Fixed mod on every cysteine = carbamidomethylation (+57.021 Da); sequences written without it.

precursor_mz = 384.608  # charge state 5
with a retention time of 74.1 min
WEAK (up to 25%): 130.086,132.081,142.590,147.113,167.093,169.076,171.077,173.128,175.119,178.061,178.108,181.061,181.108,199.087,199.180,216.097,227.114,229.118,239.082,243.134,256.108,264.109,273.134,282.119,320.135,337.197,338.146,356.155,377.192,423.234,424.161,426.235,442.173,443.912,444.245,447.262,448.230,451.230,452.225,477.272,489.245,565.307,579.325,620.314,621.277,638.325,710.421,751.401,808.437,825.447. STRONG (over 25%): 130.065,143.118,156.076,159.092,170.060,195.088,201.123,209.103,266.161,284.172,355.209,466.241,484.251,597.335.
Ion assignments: 130.086 [y1-NH3], 142.590 [y2++], 147.113 [y1], 159.092 [imm(W)], 178.108 [y3++], 216.097 [b2], 264.109 [internal GHS-H2O], 266.161 [y2-H2O], 282.119 [internal GHS], 284.172 [y2], 320.135 [internal EAH-H2O], 337.197 [y3-H2O], 338.146 [internal EAH], 355.209 [y3], 442.173 [b4-NH3], 444.245 [internal SIKD], 451.230 [internal LEAH], 466.241 [y4-H2O], 477.272 [y8++], 484.251 [y4], 579.325 [y5-H2O], 597.335 [y5], 710.421 [y6], 825.447 [y7]
Proposed sequence: TNWGIGHSIKDILEAHK [near certain, 99%]
Formula: C86H135N25O25 | Share of listed intensity explained: 44% | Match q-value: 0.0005 | Order not shown by the fragments: T1-N2, W3-I9

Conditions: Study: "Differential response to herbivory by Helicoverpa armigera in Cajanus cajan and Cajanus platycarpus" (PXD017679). The sample analysed here came from Cajanus cajan. Recorded for this sample: material: leaf. Cleaved with trypsin. The instrument used was Q Exactive HF.